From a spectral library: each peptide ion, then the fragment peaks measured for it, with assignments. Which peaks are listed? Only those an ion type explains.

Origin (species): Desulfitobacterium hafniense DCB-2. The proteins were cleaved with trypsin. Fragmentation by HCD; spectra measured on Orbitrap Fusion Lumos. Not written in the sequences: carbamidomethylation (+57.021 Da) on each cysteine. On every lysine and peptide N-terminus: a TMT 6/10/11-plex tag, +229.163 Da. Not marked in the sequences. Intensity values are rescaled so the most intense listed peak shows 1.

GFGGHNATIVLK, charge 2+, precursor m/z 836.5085
{110.072, 0.208} [Imm-H],
{230.172, 1.000} [tag ion],
{252.111, 0.118} [internal-HN],
{259.199, 0.110} [a1],
{287.194, 0.241} [b1],
{376.280, 0.514} [y1],
{400.210, 0.170} [b6++],
{406.269, 0.251} [a2],
{434.265, 0.166} [b2],
{435.729, 0.142} [b7++],
{477.248, 0.226} [b8-H2O++],
{489.365, 0.377} [y2],
{491.286, 0.178} [b3],
{520.313, 0.114} [a4],
{548.308, 0.333} [b4],
{588.434, 0.229} [y3],
{657.373, 0.525} [a5],
{685.369, 0.335} [b5],
{771.417, 0.149} [a6],
{799.412, 0.418} [b6],
{842.456, 0.147} [a7],
{870.450, 0.298} [b7],
{943.504, 0.152} [a8],
{953.487, 0.216} [b8-H2O],
{971.498, 0.320} [b8],
{1056.586, 0.142} [a9],
{1066.574, 0.129} [b9-H2O],
{1084.585, 0.201} [b9],
{1183.652, 0.123} [b10]
Chance of being right: 0.99